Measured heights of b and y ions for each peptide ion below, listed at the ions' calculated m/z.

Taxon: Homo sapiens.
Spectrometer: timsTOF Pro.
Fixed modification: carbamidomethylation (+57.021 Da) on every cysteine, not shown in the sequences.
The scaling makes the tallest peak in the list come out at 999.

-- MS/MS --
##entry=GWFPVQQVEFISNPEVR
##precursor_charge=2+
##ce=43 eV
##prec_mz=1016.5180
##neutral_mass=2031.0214
  '391.176': 751 [b3+]
  '488.229': 831 [b4+]
  '500.283': 807 [y4+]
  '587.298': 536 [b5+]
  '614.326': 72 [y5+]
  '701.358': 160 [y6+]
  '715.356': 464 [b6+]
  '814.442': 288 [y7+]
  '843.415': 488 [b7+]
  '961.510': 999 [y8+]
  '1090.553': 320 [y9+]
  '1189.621': 431 [y10+]
  '1218.594': 464 [b10+]
  '1317.680': 184 [y11+]
  '1445.738': 360 [y12+]

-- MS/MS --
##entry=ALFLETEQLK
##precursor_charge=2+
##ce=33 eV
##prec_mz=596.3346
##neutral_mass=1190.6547
  '332.197': 360 [b3+]
  '388.255': 633 [y3+]
  '445.281': 521 [b4+]
  '517.298': 56 [y4+]
  '618.346': 720 [y5+]
  '747.388': 875 [y6+]
  '860.472': 999 [y7+]
  '932.472': 174 [b8+]
  '1007.541': 440 [y8+]

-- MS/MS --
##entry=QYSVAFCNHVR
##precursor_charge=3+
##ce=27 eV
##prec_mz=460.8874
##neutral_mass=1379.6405
  '379.161': 787 [b3+]
  '411.246': 664 [y3+]
  '416.698': 746 [y6++]
  '452.216': 594 [y7++]
  '501.751': 999 [y8++]
  '525.289': 958 [y4+]
  '545.267': 394 [y9++]
  '685.320': 805 [y5+]
  '832.388': 382 [y6+]
  '903.425': 640 [y7+]

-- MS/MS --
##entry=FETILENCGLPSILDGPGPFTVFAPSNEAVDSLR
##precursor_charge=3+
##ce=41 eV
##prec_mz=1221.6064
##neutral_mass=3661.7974
  '490.262': 792 [y4+]
  '544.273': 927 [y10++]
  '589.330': 612 [y5+]
  '660.367': 198 [y6+]
  '733.377': 576 [b6+]
  '952.481': 711 [y18++]
  '1007.450': 225 [b8+]
  '1038.505': 432 [y20++]
  '1087.538': 747 [y10+]
  '1095.047': 999 [y21++]
  '1158.575': 585 [y11+]
  '1177.556': 414 [b10+]
  '1243.632': 738 [y24++]
  '1305.643': 90 [y12+]
  '1408.700': 441 [y27++]

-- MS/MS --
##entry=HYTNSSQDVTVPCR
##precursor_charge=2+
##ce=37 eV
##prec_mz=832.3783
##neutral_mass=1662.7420
  '301.130': 826 [b2+]
  '402.177': 633 [b3+]
  '432.202': 999 [y3+]
  '531.271': 446 [y4+]
  '603.252': 481 [b5+]
  '632.318': 481 [y5+]
  '690.284': 431 [b6+]
  '731.387': 65 [y6+]
  '846.414': 633 [y7+]
  '933.370': 395 [b8+]
  '974.472': 345 [y8+]
  '1061.504': 597 [y9+]
  '1148.536': 726 [y10+]
  '1232.554': 158 [b11+]
  '1262.579': 309 [y11+]
  '1363.627': 568 [y12+]

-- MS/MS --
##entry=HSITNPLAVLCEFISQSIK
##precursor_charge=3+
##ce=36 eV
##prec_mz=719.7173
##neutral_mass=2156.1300
  '325.666': 827 [b6++]
  '347.229': 634 [y3+]
  '382.208': 999 [b7++]
  '417.727': 882 [b8++]
  '439.230': 544 [b4+]
  '475.287': 586 [y4+]
  '553.273': 717 [b5+]
  '556.276': 620 [y9++]
  '562.320': 324 [y5+]
  '650.326': 331 [b6+]
  '675.404': 675 [y6+]
  '763.410': 331 [b7+]
  '822.472': 282 [y7+]
  '834.447': 655 [b8+]
  '933.515': 523 [b9+]
  '951.515': 538 [y8+]
  '1046.599': 358 [b10+]
  '1111.545': 351 [y9+]
  '1224.629': 572 [y10+]
  '1335.673': 599 [b12+]
  '1394.735': 723 [y12+]

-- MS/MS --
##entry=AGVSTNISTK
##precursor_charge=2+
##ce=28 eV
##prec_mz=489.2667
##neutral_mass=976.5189
  '248.160': 201 [y2+]
  '335.193': 399 [y3+]
  '416.214': 263 [b5+]
  '448.277': 303 [y4+]
  '562.320': 294 [y5+]
  '663.367': 331 [y6+]
  '750.399': 999 [y7+]
  '849.468': 213 [y8+]
  '906.489': 161 [y9+]

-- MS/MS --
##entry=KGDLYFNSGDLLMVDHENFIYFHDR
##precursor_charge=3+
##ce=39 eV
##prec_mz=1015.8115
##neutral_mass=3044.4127
  '549.249': 999 [b10++]
  '574.273': 744 [y4+]
  '605.791': 573 [b11++]
  '689.320': 592 [y10++]
  '724.366': 280 [b6+]
  '737.337': 636 [y5+]
  '850.421': 344 [y6+]
  '967.951': 465 [b17++]
  '974.972': 331 [y15++]
  '1097.490': 318 [b10+]
  '1111.532': 439 [y8+]
  '1155.049': 503 [b20++]
  '1161.534': 484 [y19++]
  '1210.574': 471 [b11+]
  '1235.068': 127 [y20++]
  '1236.581': 331 [b21++]
  '1240.575': 662 [y9+]
  '1316.600': 401 [y21++]
  '1553.767': 598 [b14+]

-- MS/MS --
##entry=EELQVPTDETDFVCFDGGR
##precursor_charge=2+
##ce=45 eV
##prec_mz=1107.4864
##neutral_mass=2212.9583
  '259.092': 705 [b2+]
  '372.177': 464 [b3+]
  '500.235': 999 [b4+]
  '551.257': 287 [y5+]
  '599.304': 438 [b5+]
  '696.356': 575 [b6+]
  '711.288': 561 [y6+]
  '810.356': 561 [y7+]
  '957.425': 189 [y8+]
  '1041.474': 575 [b9+]
  '1173.499': 450 [y10+]
  '1302.542': 59 [y11+]
  '1417.569': 300 [y12+]
  '1615.669': 163 [y14+]
  '1663.716': 281 [b14+]

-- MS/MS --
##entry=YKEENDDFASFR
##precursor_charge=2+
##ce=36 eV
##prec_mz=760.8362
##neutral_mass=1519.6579
  '292.166': 539 [b2+]
  '409.219': 663 [y3+]
  '421.208': 752 [b3+]
  '480.257': 999 [y4+]
  '550.251': 645 [b4+]
  '627.325': 451 [y5+]
  '664.294': 539 [b5+]
  '742.352': 628 [y6+]
  '779.321': 539 [b6+]
  '857.379': 840 [y7+]
  '894.348': 451 [b7+]
  '971.422': 230 [y8+]
  '1041.416': 310 [b8+]
  '1100.464': 495 [y9+]
  '1112.453': 742 [b9+]
  '1229.507': 539 [y10+]

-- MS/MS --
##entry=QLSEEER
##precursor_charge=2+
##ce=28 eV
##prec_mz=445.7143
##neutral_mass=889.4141
  '304.162': 438 [y2+]
  '433.204': 504 [y3+]
  '562.247': 999 [y4+]
  '649.279': 448 [y5+]
  '762.363': 302 [y6+]